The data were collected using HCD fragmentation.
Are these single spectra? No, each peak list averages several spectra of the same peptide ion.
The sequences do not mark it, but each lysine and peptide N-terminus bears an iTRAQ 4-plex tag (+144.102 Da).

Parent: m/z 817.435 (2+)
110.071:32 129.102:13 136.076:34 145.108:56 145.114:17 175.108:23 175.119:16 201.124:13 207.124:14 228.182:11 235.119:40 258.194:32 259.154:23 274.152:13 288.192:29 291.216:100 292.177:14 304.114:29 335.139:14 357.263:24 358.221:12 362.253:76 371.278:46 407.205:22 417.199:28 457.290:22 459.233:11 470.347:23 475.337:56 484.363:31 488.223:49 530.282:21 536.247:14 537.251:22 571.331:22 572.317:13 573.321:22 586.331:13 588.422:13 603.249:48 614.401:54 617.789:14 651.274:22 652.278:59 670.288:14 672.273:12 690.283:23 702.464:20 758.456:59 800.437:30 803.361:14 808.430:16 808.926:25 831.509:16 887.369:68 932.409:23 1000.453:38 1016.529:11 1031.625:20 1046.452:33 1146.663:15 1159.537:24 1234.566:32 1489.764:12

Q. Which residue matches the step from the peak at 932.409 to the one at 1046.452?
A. The match is asparagine (N): gap 114.043, residue mass 114.043.

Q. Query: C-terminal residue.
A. Lysine (K).

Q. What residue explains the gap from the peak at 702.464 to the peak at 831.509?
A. They sit 129.045 apart, and that matches glutamate (E) (residue mass 129.043).

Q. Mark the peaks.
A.
y1	291.216
y2	362.253
y3	475.337
y4	588.422
y5	702.464
y6	831.509
y8	1031.625
b1	259.154
b3	488.223
b4	603.249
b5	690.283
b6	803.361
b7	932.409
b8	1046.452
b9	1159.537
b5-18	672.273
prec-18(2+)	808.430
prec-17(2+)	808.926
cleaved tag	145.108

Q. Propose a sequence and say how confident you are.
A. NNDDSLENILAK [high]

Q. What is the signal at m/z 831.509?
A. It is y6 at m/z 831.509: the last 6 residues (ENILAK), charge 1+.

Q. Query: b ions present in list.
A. b1, b3, b4, b5, b6, b7, b8 and b9.

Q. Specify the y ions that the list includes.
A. y1, y2, y3, y4, y5, y6 and y8.